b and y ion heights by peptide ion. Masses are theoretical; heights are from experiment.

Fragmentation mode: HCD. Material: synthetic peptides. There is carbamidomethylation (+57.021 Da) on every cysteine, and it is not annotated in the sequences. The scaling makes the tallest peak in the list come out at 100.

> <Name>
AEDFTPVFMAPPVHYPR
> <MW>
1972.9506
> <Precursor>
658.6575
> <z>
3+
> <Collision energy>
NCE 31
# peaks
(175.119 2) "y1"
(201.087 30) "b2"
(272.172 8) "y2"
(286.651 2) "y4²⁺"
(316.114 31) "b3"
(384.711 4) "y6²⁺"
(433.238 39) "y7²⁺"
(435.235 5) "y3"
(463.182 3) "b4"
(468.756 6) "y8²⁺"
(534.276 3) "y9²⁺"
(564.230 6) "b5"
(572.294 8) "y4"
(607.811 13) "y10²⁺"
(657.345 3) "y11²⁺"
(671.362 2) "y5"
(705.871 18) "y12²⁺"
(756.395 5) "y13²⁺"
(768.415 15) "y6"
(865.468 100) "y7"
(887.443 2) "y15²⁺"
(907.420 1) "b8"
(936.505 29) "y8"
(1067.546 18) "y9"
(1214.614 20) "y10"
(1313.682 3) "y11"
(1410.735 4) "y12"

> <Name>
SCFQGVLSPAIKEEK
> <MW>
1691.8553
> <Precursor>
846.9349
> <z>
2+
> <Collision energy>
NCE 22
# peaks
(248.070 34) "b2"
(276.155 17) "y2"
(395.138 17) "b3"
(405.198 15) "y3"
(523.197 19) "b4"
(533.293 32) "y4"
(580.218 22) "b5"
(646.377 10) "y5"
(649.869 21) "y12²⁺"
(679.287 27) "b6"
(723.404 44) "y13²⁺"
(792.371 31) "b7"
(803.419 18) "y14²⁺"
(814.467 70) "y7"
(879.403 16) "b8"
(901.499 87) "y8"
(1014.583 100) "y9"
(1113.651 21) "y10"
(1170.673 69) "y11"
(1298.731 22) "y12"
(1417.714 22) "b13"
(1445.800 14) "y13"
(1546.757 14) "b14"

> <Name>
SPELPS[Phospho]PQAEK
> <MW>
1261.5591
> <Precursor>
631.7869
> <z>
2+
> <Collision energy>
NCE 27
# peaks
(147.113 8) "y1"
(185.092 25) "b2"
(276.155 6) "y2"
(314.135 89) "b3"
(347.193 6) "y3"
(418.681 17) "y7²⁺"
(427.219 47) "b4"
(524.271 2) "b5"
(572.304 24) "y5"
(588.271 21) "y10²⁺"
(836.355 100) "y7"
(949.439 23) "y8"
(1078.482 9) "y9"
(1116.461 2) "b10"

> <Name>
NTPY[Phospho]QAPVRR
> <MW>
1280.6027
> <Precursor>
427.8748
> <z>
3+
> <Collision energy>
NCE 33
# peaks
(175.119 26) "y1"
(216.098 10) "b2"
(264.174 11) "y4²⁺"
(299.693 14) "y5²⁺"
(363.722 22) "y6²⁺"
(485.237 41) "y7²⁺"
(527.341 16) "y4"
(533.763 100) "y8²⁺"
(584.287 3) "y9²⁺"
(598.378 6) "y5"

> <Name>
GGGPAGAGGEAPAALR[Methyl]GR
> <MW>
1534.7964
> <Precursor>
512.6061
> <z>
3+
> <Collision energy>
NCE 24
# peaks
(172.072 1) "b3"
(269.124 3) "b4"
(340.162 14) "b5"
(397.183 8) "b6"
(413.256 4) "y8²⁺"
(468.220 9) "b7"
(477.778 2) "y9²⁺"
(506.288 13) "y10²⁺"
(525.242 1) "b8"
(534.799 72) "y11²⁺"
(570.318 42) "y12²⁺"
(598.828 100) "y13²⁺"
(634.347 23) "y14²⁺"
(682.873 7) "y15²⁺"
(711.384 2) "y16²⁺"

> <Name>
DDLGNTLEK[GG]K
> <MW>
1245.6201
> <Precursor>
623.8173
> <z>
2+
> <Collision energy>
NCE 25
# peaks
(147.113 12) "y1"
(231.061 22) "b2"
(344.145 18) "b3"
(389.251 24) "y2"
(401.167 13) "b4"
(423.738 2) "y6²⁺"
(452.248 8) "y7²⁺"
(508.790 53) "y8²⁺"
(515.210 7) "b5"
(518.293 23) "y3"
(566.304 8) "y9²⁺"
(616.257 11) "b6"
(631.377 30) "y4"
(729.341 4) "b7"
(732.425 34) "y5"
(846.468 33) "y6"
(858.384 4) "b8"
(903.489 100) "y7"
(1016.573 8) "y8"
(1100.522 8) "b9"

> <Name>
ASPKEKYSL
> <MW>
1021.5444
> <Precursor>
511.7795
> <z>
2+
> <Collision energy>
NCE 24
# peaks
(132.102 1) "y1"
(159.076 8) "b2"
(219.134 6) "y2"
(382.197 2) "y3"
(432.745 100) "y7²⁺"
(446.232 4) "b8²⁺"
(476.261 10) "y8²⁺"
(510.292 1) "y4"
(513.267 1) "b5"
(639.335 4) "y5"
(641.362 2) "b6"
(767.430 3) "y6"
(804.425 4) "b7"
(864.483 13) "y7"

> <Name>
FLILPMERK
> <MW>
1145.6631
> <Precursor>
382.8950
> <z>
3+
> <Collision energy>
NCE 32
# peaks
(147.113 9) "y1"
(261.160 16) "b2"
(303.214 9) "y2"
(330.679 69) "y5²⁺"
(374.244 4) "b3"
(387.221 7) "y6²⁺"
(432.257 17) "y3"
(563.297 33) "y4"
(660.350 100) "y5"
(773.434 20) "y6"
(886.518 2) "y7"

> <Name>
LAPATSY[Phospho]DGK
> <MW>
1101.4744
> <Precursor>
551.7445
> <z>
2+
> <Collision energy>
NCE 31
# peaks
(147.113 2) "y1"
(185.128 7) "b2"
(204.134 13) "y2"
(282.181 1) "b3"
(319.161 1) "y3"
(459.684 100) "y8²⁺"
(495.202 5) "y9²⁺"
(562.191 3) "y4"
(649.223 10) "y5"
(750.271 35) "y6"
(821.308 21) "y7"
(918.360 21) "y8"
(989.398 1) "y9"

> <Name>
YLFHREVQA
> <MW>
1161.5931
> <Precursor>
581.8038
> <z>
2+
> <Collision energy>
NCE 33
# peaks
(218.114 7) "y2"
(277.155 33) "b2"
(370.196 13) "y6²⁺"
(423.716 15) "b6²⁺"
(424.223 5) "b3"
(443.730 16) "y7²⁺"
(473.251 11) "b7²⁺"
(500.272 7) "y8²⁺"
(537.280 15) "b8²⁺"
(602.326 23) "y5"
(717.383 4) "b5"
(739.385 50) "y6"
(846.426 9) "b6"
(886.453 100) "y7"
(945.494 14) "b7"
(999.537 13) "y8"

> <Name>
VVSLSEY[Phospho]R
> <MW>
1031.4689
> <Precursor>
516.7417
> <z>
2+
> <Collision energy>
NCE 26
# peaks
(175.119 1) "y1"
(199.144 28) "b2"
(286.176 7) "b3"
(374.157 1) "y5²⁺"
(417.673 3) "y6²⁺"
(418.149 4) "y2"
(467.208 3) "y7²⁺"
(547.191 4) "y3"
(634.223 32) "y4"
(747.307 11) "y5"
(834.339 100) "y6"
(933.408 6) "y7"

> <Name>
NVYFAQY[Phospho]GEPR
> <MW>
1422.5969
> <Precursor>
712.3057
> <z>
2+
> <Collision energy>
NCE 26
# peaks
(175.119 2) "y1"
(214.119 55) "b2"
(272.172 30) "y2"
(377.182 50) "b3"
(401.214 3) "y3"
(415.166 5) "y6²⁺"
(450.684 10) "y7²⁺"
(458.236 13) "y4"
(595.287 3) "b5"
(605.750 47) "y9²⁺"
(655.284 3) "y10²⁺"
(701.265 21) "y5"
(723.346 1) "b6"
(829.324 23) "y6"
(900.361 91) "y7"
(1047.430 100) "y8"
(1152.440 1) "b9"
(1210.493 75) "y9"

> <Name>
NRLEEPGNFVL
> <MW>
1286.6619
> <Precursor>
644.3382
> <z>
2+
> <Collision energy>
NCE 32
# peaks
(132.102 4) "y1"
(231.170 15) "y2"
(271.151 4) "b2"
(370.190 1) "b6²⁺"
(384.235 3) "b3"
(398.701 2) "b7²⁺"
(455.723 17) "b8²⁺"
(513.278 18) "b4"
(529.257 62) "b9²⁺"
(578.791 1) "b10²⁺"
(642.321 68) "b5"
(646.356 7) "y6"
(739.373 1) "b6"
(796.395 15) "b7"
(910.438 100) "b8"
(1057.506 66) "b9"
(1156.575 4) "b10"